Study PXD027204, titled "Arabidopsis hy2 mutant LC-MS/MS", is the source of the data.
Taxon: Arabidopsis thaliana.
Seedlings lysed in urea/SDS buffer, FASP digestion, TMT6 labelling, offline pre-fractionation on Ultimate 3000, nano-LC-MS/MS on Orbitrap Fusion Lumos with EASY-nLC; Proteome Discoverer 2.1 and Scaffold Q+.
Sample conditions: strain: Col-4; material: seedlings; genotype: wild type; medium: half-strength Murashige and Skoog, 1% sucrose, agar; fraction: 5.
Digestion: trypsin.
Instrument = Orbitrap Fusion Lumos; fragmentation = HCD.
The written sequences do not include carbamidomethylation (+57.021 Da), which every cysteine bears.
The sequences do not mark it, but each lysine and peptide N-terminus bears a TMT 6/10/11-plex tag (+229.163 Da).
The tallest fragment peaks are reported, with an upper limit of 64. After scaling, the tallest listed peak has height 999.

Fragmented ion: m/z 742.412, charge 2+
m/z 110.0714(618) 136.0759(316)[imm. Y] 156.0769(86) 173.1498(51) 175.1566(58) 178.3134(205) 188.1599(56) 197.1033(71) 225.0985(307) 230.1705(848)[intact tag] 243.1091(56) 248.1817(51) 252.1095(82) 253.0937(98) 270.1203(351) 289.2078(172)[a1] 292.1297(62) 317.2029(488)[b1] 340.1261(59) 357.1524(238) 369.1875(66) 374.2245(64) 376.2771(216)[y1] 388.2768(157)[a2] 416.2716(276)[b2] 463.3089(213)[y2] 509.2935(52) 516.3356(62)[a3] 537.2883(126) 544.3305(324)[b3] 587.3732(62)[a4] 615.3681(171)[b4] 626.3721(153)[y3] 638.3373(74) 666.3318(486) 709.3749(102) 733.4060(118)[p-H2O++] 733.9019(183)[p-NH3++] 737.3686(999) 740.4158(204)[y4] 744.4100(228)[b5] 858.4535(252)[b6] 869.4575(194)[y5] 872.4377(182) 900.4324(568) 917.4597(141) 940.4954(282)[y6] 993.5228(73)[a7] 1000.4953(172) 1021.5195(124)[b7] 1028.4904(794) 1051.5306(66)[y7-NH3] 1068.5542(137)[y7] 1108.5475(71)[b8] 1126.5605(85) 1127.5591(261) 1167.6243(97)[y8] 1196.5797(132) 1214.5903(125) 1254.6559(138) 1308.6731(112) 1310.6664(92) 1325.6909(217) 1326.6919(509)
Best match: SVQAENYSK - near certain, 99%
Formula: C59[13C]8H108N14[15N]2O21 | Matched intensity: 41% | Bond coverage: 8 of 8 | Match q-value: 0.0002 | Residues whose order the peaks leave open: none